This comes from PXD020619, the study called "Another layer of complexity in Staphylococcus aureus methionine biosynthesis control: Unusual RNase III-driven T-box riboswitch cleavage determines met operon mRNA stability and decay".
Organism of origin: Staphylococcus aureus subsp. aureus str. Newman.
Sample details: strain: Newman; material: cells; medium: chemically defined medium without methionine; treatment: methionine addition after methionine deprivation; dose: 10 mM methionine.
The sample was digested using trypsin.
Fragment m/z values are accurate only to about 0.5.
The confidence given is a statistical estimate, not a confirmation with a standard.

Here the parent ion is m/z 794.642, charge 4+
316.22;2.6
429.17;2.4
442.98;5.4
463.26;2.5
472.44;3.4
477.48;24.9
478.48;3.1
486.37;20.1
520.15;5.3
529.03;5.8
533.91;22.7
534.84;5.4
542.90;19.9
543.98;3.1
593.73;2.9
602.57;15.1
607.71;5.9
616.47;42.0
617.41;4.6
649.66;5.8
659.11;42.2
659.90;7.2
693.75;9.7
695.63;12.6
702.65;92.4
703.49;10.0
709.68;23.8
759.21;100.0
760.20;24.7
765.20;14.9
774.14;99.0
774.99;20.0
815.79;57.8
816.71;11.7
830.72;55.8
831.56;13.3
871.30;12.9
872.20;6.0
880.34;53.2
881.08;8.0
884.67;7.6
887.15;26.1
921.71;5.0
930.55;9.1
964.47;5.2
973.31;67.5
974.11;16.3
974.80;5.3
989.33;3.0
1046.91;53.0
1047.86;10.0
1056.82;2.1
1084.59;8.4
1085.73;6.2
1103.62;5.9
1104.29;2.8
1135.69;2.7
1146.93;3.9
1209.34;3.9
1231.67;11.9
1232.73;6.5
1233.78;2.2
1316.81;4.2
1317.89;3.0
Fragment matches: 486.37: b10²⁺, 520.15: b6, 542.90: b11²⁺, 616.47: b12²⁺, 659.11: y12²⁺, 702.65: y13²⁺, 709.68: b13²⁺, 759.21: y14²⁺, 774.14: b14²⁺, 815.79: y15²⁺, 830.72: b15²⁺, 880.34: y16²⁺, 887.15: b16²⁺, 930.55: b17²⁺, 973.31: y17²⁺, 1046.91: y18²⁺, 1084.59: b11, 1085.73: b11 isotope, 1146.93: y20²⁺, 1231.67: b12, 1232.73: b12 isotope, 1316.81: y12, 1317.89: y12 isotope
Suggested sequence: N[Ammonia-loss]NGGGHLNHSLFWELLSPNSEEKGTVVEK
Estimated probability: 0.15
Close rivals: NN[Ammonia-loss]GGGHLNHSLFWELLSPNSEEKGTVVEK, probability 0.15; NNGGGHLN[Ammonia-loss]HSLFWELLSPNSEEKGTVVEK, probability 0.05; anything else, probability 0.65
Too few site-determining ions to place the modification firmly.